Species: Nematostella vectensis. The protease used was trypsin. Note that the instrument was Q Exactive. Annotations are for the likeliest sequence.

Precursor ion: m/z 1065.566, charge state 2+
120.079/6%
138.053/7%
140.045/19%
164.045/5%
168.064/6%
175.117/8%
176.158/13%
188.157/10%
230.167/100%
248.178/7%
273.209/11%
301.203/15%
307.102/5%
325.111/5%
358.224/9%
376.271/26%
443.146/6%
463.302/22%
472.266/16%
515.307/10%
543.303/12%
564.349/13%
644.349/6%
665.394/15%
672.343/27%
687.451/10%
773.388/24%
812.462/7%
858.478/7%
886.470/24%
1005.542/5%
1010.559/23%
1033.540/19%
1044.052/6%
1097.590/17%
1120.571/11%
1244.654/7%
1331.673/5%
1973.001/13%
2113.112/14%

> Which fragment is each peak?
376.271 → y1
463.302 → y2
564.349 → y3
665.394 → y4
812.462 → y5
1010.559 → y7
1097.590 → y8
1244.654 → y9
301.203 → b1
358.224 → b2
472.266 → b3
543.303 → b4
672.343 → b5
773.388 → b6
886.470 → b7
1033.540 → b8
1120.571 → b9
273.209 → a1
515.307 → a4
644.349 → a5
858.478 → a7
1005.542 → a8
120.079 → imm(F)
230.167 → whole tag

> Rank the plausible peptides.
(+229.16)-AGNAETLFSPTFTTSK(+229.16)
Certainty: probable, 90%

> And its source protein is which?
TNF receptor-associated factor 4 (NEMVEDRAFT_v1g174288, A7STV3), residues 324 to 339.

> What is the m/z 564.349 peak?
Peak m/z 564.349 -> y3: the last 3 residues (TSK), charge 1+.

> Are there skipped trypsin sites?
Missed sites: 0.

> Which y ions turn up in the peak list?
y1, y2, y3, y4, y5, y7, y8 and y9.